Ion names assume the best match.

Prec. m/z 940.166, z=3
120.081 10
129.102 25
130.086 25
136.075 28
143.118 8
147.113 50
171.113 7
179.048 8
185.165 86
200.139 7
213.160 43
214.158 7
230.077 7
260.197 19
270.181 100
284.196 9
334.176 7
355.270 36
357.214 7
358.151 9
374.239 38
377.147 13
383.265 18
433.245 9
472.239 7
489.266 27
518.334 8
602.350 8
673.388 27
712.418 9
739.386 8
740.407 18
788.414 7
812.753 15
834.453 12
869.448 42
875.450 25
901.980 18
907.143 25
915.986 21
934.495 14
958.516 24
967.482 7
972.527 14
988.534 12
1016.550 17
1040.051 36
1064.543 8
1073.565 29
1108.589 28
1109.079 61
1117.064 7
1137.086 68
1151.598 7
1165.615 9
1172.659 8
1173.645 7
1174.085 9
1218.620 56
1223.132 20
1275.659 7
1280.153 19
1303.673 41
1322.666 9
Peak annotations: y1-H2O (129.102), y1-NH3 (130.086), immonium Y (136.075), internal-LG-CO (143.118), y1 (147.113), internal-LG (171.113), a2 (185.165), b2 (213.160), internal-DN (230.077), y2 (260.197), b3 (270.181), internal-LGL (284.196), internal-GLY (334.176), a4 (355.270), y3-NH3 (357.214), internal-YGH (358.151), y3 (374.239), b4 (383.265), y4-NH3 (472.239), y4 (489.266), y5 (602.350), y6 (673.388), a7 (712.418), b7 (740.407), y7 (788.414), b15++ (834.453), y23+++ (869.448), y8 (875.450), y16++ (901.980), y24+++ (907.143), b16++ (915.986), parent-NH3+++ (934.495), y17++ (958.516), b17++ (972.527), y9 (988.534), b9 (1016.550), y18++ (1040.051), b19-H2O++ (1064.543), b19++ (1073.565), b20++ (1109.079), y20++ (1137.086), y10 (1151.598), b21++ (1165.615), b10 (1172.659), y21++ (1218.620), b22++ (1223.132), b23++ (1280.153), y23++ (1303.673), y12 (1322.666)
Peptide: VLGLYGHYIRPQVGNYLSDAIDNIK 0.99
Molecular formula: C129H200N34O37 | Theoretical neutral mass: 2817.4814 Da | Backbone bonds with an ion: 20 of 24 | Organism: Dicentrarchus labrax | Measured neutral mass: 2817.476 Da | Peptide ends: one end was not made by the enzyme | Order taken from the database: G6-H7, P11-V13, G14-N15

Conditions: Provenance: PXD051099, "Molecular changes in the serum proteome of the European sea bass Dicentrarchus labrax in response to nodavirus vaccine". The sample derives from Dicentrarchus labrax. The study characterises the serum proteome of European sea bass by shotgun proteomics and compares serum from fish vaccinated against red-spotted grouper nervous necrosis nodavirus (RGNNV) with serum from unvaccinated fish. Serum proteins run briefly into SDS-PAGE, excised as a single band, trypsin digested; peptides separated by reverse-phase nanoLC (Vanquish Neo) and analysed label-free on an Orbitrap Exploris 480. Proteolysis was carried out with trypsin. Data were collected on Orbitrap Exploris 480.